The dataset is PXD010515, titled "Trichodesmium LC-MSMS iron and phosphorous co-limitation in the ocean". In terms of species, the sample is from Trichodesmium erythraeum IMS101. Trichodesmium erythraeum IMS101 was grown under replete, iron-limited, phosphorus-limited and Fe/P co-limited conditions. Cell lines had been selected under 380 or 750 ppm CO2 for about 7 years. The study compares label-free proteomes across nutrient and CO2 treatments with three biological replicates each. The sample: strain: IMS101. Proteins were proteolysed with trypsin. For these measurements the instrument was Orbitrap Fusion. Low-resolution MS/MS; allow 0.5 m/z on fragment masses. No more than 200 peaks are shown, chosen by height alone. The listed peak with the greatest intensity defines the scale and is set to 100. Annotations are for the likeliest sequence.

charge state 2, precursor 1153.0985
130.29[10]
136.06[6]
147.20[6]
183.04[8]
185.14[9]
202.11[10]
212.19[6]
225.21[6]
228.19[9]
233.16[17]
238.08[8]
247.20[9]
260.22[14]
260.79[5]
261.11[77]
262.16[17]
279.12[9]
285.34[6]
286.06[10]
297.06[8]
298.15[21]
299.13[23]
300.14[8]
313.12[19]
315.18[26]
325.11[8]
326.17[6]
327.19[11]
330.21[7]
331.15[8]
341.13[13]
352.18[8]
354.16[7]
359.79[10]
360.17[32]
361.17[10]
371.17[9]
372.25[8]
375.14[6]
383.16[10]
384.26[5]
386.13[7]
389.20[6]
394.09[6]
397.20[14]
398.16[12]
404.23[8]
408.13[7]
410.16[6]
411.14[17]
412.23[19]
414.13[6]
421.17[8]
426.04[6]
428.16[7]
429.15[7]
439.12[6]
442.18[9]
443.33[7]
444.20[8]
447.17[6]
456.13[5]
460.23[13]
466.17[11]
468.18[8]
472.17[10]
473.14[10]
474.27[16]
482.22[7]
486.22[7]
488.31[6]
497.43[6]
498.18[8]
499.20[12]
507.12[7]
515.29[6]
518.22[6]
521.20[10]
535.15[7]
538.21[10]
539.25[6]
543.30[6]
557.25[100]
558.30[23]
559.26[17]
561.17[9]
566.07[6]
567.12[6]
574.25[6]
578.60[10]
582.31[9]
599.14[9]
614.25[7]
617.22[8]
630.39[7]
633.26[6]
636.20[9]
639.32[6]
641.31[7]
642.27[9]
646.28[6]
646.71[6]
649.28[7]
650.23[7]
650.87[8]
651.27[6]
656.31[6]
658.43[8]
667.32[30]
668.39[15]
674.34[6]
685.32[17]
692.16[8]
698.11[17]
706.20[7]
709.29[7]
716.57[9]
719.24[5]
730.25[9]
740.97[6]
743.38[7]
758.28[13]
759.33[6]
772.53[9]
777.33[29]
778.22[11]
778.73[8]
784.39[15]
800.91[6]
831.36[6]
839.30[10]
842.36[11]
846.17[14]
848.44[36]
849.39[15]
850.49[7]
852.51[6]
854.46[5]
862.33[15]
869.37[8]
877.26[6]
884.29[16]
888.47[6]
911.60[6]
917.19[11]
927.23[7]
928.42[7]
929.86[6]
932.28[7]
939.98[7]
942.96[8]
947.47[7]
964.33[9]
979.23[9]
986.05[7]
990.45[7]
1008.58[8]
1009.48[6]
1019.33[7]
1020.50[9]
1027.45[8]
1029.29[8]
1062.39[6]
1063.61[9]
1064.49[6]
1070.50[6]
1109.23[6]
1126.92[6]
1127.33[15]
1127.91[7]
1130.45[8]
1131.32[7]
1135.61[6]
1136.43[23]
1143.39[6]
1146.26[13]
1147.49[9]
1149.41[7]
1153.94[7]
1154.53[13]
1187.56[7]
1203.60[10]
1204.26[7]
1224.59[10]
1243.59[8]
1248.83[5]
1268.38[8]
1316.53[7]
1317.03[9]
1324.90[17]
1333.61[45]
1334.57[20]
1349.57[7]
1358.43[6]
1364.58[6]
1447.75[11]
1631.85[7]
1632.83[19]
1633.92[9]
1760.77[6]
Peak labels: 147.20 = y1, 260.22 = y2, 389.20 = y3, 460.23 = y4, 557.25 = y5, 685.32 = y6, 848.44 = y7, 947.47 = y8, 1135.61 = y10, 1333.61 = y12, 667.32 = y12 2+, 1447.75 = y13, 1631.85 = y15, 917.19 = y17 2+, 261.11 = b2, 360.17 = b3, 674.34 = b6, 371.17 = y3-H2O, 442.18 = y4-H2O, 831.36 = y7-NH3, 656.31 = b6-H2O, 233.16 = a2, 646.28 = a6, 743.38 = a7, 136.06 = immonium Y, 361.17 = b3 isotope, 558.30 = y5 isotope, 849.39 = y7 isotope, 1334.57 = y12 isotope
Top candidate: LFVLNSPSNPTGMVYQPAEIK - secure
Modified residues: none
Monoisotopic mass: 2304.1824 Da
Precursor mass error: +0.0 ppm
Matched intensity: 27%
Cleavages seen: 15 of 20
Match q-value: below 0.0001
Protein match: Aminotransferase (Tery_0293, Q119Q1)
Observed mass: 2304.182 Da
Order not fixed by the main ion series: L1-F2, N5-S6, P7-S8, P10-T11, G12-M13